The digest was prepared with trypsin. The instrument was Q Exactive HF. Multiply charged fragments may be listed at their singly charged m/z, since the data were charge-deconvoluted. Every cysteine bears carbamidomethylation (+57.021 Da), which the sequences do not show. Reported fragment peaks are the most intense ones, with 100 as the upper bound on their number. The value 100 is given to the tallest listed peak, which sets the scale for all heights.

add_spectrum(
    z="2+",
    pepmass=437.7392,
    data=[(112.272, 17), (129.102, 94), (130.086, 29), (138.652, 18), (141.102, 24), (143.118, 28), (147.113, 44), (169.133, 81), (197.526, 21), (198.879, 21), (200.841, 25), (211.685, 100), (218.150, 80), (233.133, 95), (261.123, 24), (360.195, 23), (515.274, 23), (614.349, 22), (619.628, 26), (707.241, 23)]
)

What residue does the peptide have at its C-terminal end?
Lysine (K)

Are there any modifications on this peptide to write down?
Yes. Modification(s): oxidation on M1.

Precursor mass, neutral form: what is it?
873.464 Da, the result of (m/z minus 1.00728) times 2.

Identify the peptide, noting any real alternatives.
M[Oxidation]LVAPEAK - firm

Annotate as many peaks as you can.
m/z 129.102: y1-H2O+
m/z 130.086: y1-NH3+
m/z 147.113: y1+
m/z 218.150: y2+
m/z 233.133: a2+
m/z 261.123: b2+
m/z 360.195: b3+
m/z 515.274: y5+
m/z 614.349: y6+

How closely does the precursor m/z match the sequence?
theoretical_mz=437.7388; error=+1.0 ppm.